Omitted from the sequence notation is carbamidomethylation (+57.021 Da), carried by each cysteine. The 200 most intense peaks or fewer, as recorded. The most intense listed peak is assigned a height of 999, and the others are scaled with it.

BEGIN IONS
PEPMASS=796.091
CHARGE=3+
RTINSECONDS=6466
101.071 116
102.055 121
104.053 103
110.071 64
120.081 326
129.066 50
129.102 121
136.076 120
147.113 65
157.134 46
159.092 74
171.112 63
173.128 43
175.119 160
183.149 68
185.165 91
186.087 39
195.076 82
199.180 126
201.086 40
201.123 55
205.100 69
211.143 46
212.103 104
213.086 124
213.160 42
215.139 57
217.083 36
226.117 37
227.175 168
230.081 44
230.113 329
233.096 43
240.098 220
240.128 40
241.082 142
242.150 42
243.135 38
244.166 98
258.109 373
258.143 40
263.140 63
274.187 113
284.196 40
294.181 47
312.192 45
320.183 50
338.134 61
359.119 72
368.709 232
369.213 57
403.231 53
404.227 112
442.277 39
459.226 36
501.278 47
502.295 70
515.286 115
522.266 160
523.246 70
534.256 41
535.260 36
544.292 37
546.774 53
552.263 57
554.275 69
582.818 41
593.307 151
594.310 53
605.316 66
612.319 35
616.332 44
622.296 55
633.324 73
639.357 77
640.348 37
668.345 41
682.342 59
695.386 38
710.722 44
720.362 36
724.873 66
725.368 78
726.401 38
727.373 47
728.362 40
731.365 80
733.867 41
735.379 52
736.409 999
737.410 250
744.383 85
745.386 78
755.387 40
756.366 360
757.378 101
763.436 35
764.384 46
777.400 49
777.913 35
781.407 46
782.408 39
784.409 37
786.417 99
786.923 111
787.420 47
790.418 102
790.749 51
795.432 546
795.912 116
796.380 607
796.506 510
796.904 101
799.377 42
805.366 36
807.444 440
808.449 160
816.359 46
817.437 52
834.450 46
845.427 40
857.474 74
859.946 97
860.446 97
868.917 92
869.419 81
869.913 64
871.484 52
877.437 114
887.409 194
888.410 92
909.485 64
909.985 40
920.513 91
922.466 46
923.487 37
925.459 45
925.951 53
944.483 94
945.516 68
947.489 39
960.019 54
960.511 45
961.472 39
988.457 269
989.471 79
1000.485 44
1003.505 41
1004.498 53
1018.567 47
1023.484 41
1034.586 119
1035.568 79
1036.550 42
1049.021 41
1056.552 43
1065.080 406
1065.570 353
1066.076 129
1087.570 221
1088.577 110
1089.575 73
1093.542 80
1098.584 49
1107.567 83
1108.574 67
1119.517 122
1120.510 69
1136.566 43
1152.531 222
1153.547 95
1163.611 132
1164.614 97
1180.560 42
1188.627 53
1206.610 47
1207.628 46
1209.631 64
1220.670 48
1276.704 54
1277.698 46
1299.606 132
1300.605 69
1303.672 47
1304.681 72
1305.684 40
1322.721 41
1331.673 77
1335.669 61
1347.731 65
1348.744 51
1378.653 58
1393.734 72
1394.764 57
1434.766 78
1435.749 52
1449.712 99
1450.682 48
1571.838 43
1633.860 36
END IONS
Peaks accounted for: 736.409 is y6; 807.444 is y7; 1065.080 is y19++; 258.109 is b2; 230.113 is a2; 120.081 is imm F; 737.410 is y6 isotope; 368.709 is y6++; 240.098 is b2-H2O; 175.119 is y1; 808.449 is y7 isotope; 241.082 is b2-NH3; 1163.611 is y10; 102.055 is imm E; 1034.586 is y9; 101.071 is a1; 274.187 is y2; 404.227 is y7++; 786.923 is y14++ isotope; 790.418 is b14++; 1449.712 is b13-NH3; 786.417 is y14++; 1164.614 is y10 isotope; 859.946 is y15++; 860.446 is y15++ isotope; 1093.542 is b10-NH3; 725.368 is b13-H2O++ isotope; 1434.766 is y13; 639.357 is y5; 502.295 is y4; 183.149 is int. PL-CO; 724.873 is b13-H2O++; 1347.731 is y12; 909.485 is y16++; 110.071 is imm H; 1335.669 is b12-NH3; 338.134 is b3-NH3; 552.263 is b5-NH3; 215.139 is int. LT; 369.213 is y6++ isotope; 201.123 is int. TV; 960.019 is y17++; 1276.704 is y11; 546.774 is b10-H2O++; 403.231 is y3; 1348.744 is y12 isotope; 320.183 is y5++; 777.400 is y14-H2O++; 787.420 is y14++ 2nd isotope; 1206.610 is b11-NH3; 294.181 is int. PLT-H2O; 1277.698 is y11 isotope; 211.143 is int. PL; 781.407 is b14-H2O++; 312.192 is int. PLT; 173.128 is int. TV-CO; 1056.552 is y19-NH3++; 1571.838 is y14; 733.867 is b13++; 909.985 is y16++ isotope; 695.386 is int. PLTVFH; 243.135 is y4-NH3++; 612.319 is b11++; 777.913 is y14-NH3++
Candidates:
- QEPLTVFHSALENIAPHVEVR - 99%
Theoretical neutral mass: 2385.2441 Da
Cleavages seen: 18 of 20
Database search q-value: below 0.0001
Neutral mass: 2385.251 Da
Likely co-fragmented peptide: TMALHPTAAEEFVTMYAPSYR (3+), giving 233.096 is b2; 522.266 is y4; 554.275 is b5; 593.307 is y5; 756.366 is y6; 887.409 is y7; 988.457 is y8; 1152.531 is b11; 1299.606 is b12

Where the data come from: Protein digestion was performed with trypsin. Instrument: Orbitrap Exploris 480, HCD.